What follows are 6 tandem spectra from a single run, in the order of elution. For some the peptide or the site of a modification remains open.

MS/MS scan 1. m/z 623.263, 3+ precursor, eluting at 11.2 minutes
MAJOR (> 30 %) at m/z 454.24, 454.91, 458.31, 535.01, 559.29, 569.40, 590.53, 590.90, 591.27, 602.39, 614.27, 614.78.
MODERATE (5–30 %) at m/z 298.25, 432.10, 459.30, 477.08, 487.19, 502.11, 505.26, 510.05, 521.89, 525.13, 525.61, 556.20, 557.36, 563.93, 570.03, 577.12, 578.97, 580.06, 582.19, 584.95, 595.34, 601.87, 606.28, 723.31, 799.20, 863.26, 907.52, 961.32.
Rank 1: S[+79.9663]SGRSGSM[+15.9949]DPSGAHPSVR
Estimated confidence: long shot, 35%
Alternatives: SS[+79.9663]GRSGSM[+15.9949]DPSGAHPSVR [long shot, 20%]; SSGRS[+79.9663]GSM[+15.9949]DPSGAHPSVR [long shot, 15%]; SSGRSGS[+79.9663]M[+15.9949]DPSGAHPSVR [long shot, 15%]
Explained peaks (best match): b9-H3PO4(2+) at 432.10; y9(2+) at 454.24; y4 at 458.31; y4 isotope at 459.30; precursor-H3PO4(3+) at 590.90; y5 at 595.34; b12(2+) at 601.87; y7 at 723.31; y9 at 907.52; b9 at 961.32

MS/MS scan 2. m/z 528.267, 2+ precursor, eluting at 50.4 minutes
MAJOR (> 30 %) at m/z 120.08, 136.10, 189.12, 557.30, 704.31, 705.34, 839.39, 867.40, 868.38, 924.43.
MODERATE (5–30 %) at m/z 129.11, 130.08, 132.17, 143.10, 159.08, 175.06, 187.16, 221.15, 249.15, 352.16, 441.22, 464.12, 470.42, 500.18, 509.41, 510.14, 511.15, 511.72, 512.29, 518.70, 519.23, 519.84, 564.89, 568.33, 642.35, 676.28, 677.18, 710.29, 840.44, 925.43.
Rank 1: RANNTFYGL
Estimated confidence: very likely, 95%
Alternatives: -
Chemical formula: C47H70N14O14; Share of listed intensity explained: 57%
Explained peaks: Imm-F at 120.08; a1 at 129.11; y1 at 132.17; Imm-Y at 136.10; y2 at 189.12; y3 at 352.16; precursor-H2O(2+) at 519.23; b5 at 557.30; b6 at 704.31; b6 isotope at 705.34; b7 at 867.40; b7 isotope at 868.38; b8 at 924.43; b8 isotope at 925.43

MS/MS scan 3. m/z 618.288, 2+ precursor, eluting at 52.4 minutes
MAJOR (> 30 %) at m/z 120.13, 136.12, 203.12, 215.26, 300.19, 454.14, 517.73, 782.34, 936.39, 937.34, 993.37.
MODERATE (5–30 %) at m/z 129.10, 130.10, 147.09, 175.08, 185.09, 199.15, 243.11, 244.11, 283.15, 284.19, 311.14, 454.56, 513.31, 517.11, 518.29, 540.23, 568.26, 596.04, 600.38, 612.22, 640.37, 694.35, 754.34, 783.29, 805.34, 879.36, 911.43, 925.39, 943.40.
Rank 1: IETDHWPGPPS
Estimated confidence: near certain, 99%
Alternatives: -
Chemical formula: C56H78N14O18; Share of listed intensity explained: 54%
Explained peaks: y2-H2O at 185.09; y2 at 203.12; a2 at 215.26; b2 at 243.11; y3 at 300.19; y5 at 454.14; a5 at 568.26; b5 at 596.04; y6 at 640.37; a6 at 754.34; b6 at 782.34; b6 isotope at 783.29; b7 at 879.36; b8 at 936.39; b8 isotope at 937.34; y9 at 993.37

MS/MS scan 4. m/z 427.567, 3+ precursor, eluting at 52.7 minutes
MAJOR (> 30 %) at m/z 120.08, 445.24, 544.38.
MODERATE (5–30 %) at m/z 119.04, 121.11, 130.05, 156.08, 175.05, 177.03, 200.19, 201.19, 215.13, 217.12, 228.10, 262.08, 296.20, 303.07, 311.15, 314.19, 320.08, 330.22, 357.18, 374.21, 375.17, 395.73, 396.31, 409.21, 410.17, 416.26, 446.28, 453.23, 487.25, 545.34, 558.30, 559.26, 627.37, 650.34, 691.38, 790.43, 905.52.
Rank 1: QM[+15.9949]VKFAANINK with an M+1 precursor
Estimated confidence: very likely, 95%
Alternatives: -
Chemical formula: C56H94N16O16S; Share of listed intensity explained: 30%
Explained peaks: Imm-F at 120.08; y1-NH3 at 130.05; b3-H2O or y3-NH3 at 357.18; y3 at 374.21; y8(2+) at 453.23; b10-H2O(2+) at 558.30; b5 at 650.34; y8 at 905.52

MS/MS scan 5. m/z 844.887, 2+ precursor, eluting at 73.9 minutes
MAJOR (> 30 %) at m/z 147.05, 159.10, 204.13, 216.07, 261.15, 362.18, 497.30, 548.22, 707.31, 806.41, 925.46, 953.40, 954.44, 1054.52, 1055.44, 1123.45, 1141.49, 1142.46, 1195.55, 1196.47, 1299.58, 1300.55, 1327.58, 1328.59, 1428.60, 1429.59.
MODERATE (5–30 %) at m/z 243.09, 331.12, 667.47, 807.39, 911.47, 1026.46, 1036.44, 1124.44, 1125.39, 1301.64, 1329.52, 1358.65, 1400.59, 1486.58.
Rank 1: SDQYGRVFTSWTGGGA
Estimated confidence: near certain, 99%
Alternatives: -
Chemical formula: C74H105N21O25; Share of listed intensity explained: 70%
Explained peaks: y2 at 147.05; Imm-W at 159.10; y3 at 204.13; y4-H2O at 243.09; y4 at 261.15; b3 at 331.12; y5 at 362.18; y6 at 548.22; b6 at 707.31; b7 at 806.41; b7 isotope at 807.39; b8 at 953.40; b8 isotope at 954.44; a9 at 1026.46; b9-H2O at 1036.44; b9 at 1054.52; b9 isotope at 1055.44; b10-H2O at 1123.45; b10 at 1141.49; y12 at 1195.55; y12 isotope at 1196.47; b11 at 1327.58; b11 isotope at 1328.59; y13 at 1358.65; a12 at 1400.59; b12 at 1428.60; y14 at 1486.58

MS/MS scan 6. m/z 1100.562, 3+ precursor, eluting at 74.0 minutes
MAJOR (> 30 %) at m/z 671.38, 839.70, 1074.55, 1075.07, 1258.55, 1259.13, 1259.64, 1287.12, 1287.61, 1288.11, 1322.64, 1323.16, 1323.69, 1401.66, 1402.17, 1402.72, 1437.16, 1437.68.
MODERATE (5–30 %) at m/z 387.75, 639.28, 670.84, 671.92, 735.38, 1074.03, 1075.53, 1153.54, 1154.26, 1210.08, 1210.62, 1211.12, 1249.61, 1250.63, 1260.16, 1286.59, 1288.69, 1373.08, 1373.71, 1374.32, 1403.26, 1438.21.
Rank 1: GPSGEAGTAGPP[+15.9949]GTP[+15.9949]GPQGLLGAP[+15.9949]GILGLP[+15.9949]GSRGER
Estimated confidence: long shot, 30%
Alternatives: GPSGEAGTAGPP[+15.9949]GTPGP[+15.9949]QGLLGAP[+15.9949]GILGLP[+15.9949]GSRGER [long shot, 5%]
Explained peaks (best match): y7(2+) at 387.75; b8-H2O at 639.28; y13(2+) at 670.84; y15(2+) at 735.38; y22(2+) at 1074.55; y25(2+) at 1210.08; y12-NH3 at 1210.62; y26(2+) at 1258.55; y27(2+) at 1287.12; y28(2+) at 1322.64; y29(2+) at 1373.08; y30(2+) at 1401.66; y31(2+) at 1437.16

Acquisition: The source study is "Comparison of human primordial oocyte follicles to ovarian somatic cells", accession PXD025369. Organism: Homo sapiens. Guanidine hydrochloride lysis, LysC/trypsin digestion, C18 desalting; label-free DDA on EASY-nLC 1200 with 50-cm C18 column coupled to Orbitrap Eclipse, HCD fragmentation with ion trap detection. The digestion used trypsin. Fragmentation: HCD; instrument: Orbitrap Eclipse. Fragment masses are of low resolution, good to about 0.5 m/z.